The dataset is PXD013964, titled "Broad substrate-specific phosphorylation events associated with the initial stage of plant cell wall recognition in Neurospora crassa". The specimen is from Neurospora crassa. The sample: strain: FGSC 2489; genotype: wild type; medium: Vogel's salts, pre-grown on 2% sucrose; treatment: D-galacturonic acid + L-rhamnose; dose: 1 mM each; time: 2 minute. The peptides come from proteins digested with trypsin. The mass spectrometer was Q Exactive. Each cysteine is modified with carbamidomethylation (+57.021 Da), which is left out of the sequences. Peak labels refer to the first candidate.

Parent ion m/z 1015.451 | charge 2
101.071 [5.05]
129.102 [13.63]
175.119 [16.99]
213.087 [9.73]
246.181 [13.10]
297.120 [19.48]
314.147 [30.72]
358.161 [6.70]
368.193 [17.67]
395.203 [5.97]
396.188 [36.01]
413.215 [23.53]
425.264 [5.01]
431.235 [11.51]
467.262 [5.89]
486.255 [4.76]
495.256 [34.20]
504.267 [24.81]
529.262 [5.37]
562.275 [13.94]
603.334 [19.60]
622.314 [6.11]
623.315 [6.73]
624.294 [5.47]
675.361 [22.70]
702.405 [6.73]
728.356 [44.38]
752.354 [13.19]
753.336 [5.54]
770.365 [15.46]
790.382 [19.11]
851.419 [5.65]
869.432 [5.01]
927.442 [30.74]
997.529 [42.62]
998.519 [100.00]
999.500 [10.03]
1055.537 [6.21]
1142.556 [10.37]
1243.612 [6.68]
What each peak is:
175.119,y1
431.235,y4
562.275,y5
675.361,y6
790.382,y7
927.442,y8
1055.537,y9
1142.556,y10
1243.612,y11
622.314,y11 2+
728.356,y13 2+
529.262,int. PDTSK
101.071,imm Q
Interpretation: GTGEDDPDTSKHDIMAQGR, probability 99%
Modifications: none; Theoretical neutral mass: 2028.8807 Da; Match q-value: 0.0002; Neutral mass: 2028.887 Da; Order not shown by the fragments: G1-D6, P7-D8, A16-G18